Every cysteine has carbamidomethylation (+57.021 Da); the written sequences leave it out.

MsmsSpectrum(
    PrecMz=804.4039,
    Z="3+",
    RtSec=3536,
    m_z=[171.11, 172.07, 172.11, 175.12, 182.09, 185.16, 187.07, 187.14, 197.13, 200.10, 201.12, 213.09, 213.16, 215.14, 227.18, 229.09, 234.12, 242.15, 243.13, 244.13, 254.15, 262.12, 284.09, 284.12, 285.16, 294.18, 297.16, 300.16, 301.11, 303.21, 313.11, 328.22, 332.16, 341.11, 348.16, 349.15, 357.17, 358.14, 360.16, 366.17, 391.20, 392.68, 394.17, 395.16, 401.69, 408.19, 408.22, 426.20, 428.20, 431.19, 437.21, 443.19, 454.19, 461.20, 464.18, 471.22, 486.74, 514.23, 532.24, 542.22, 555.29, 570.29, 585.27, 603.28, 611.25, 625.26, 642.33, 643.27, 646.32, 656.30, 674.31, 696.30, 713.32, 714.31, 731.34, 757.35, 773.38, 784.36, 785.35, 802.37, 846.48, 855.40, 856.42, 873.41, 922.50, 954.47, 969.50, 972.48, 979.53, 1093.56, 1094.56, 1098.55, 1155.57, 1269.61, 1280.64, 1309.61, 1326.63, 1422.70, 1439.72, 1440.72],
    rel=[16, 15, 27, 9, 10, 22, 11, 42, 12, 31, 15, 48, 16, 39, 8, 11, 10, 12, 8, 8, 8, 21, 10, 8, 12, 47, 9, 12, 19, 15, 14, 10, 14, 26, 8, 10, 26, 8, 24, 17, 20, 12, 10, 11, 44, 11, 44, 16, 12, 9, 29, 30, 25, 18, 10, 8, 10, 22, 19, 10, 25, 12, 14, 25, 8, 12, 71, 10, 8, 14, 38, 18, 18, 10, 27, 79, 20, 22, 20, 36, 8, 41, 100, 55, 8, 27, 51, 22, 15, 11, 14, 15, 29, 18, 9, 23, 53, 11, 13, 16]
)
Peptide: QAPDFTAAAVLGNGEIVDSFNFK
Reliability: 99%
Modified residues: none
Calculated mass: 2410.1805 Da
Precursor error: +3.9 ppm
Matched intensity: 68%
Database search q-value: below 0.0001
Fragment annotation: int. AV = 171.11; int. GN = 172.07; a2 = 172.11; b2-H2O = 182.09; int. VL-CO = 185.16; int. GE = 187.07; b2 = 200.10; int. PD = 213.09; int. VL = 213.16; int. EI-CO = 215.14; int. GNG = 229.09; int. FN-CO = 234.12; int. AAV = 242.15; int. EI = 243.13; int. TAA = 244.13; int. FN = 262.12; int. APD = 284.12; int. LGN = 285.16; y2 = 294.18; b3 = 297.16; int. GEI = 300.16; int. NGE = 301.11; int. SFN = 349.15; int. GNGE = 358.14; int. PDF = 360.16; y3-NH3 = 391.20; b4-H2O = 394.17; b4-NH3 = 395.16; y3 = 408.22; int. APDF = 431.19; int. PDFT = 461.20; int. DSFN = 464.18; int. PDFTA = 532.24; b5-NH3 = 542.22; y4 = 555.29; int. PDFTAA = 603.28; y5 = 642.33; b6-NH3 = 643.27; b7-H2O = 713.32; b7-NH3 = 714.31; b7 = 731.34; y6 = 757.35; b8-H2O = 784.36; b8-NH3 = 785.35; b8 = 802.37; b9-H2O = 855.40; y7 = 856.42; b9 = 873.41; b10-H2O = 954.47; y8 = 969.50; b10 = 972.48; y9 = 1098.55; y10 = 1155.57; y11 = 1269.61; y12-NH3 = 1309.61; y12 = 1326.63; y13-NH3 = 1422.70; y13 = 1439.72; y13 iso1 = 1440.72

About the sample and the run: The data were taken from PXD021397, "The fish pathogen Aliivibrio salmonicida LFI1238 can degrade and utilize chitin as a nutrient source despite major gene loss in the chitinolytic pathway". The sample derives from Aliivibrio salmonicida LFI1238. Proteolysis was carried out with trypsin. The spectra come from Q Exactive, and fragmentation was by HCD.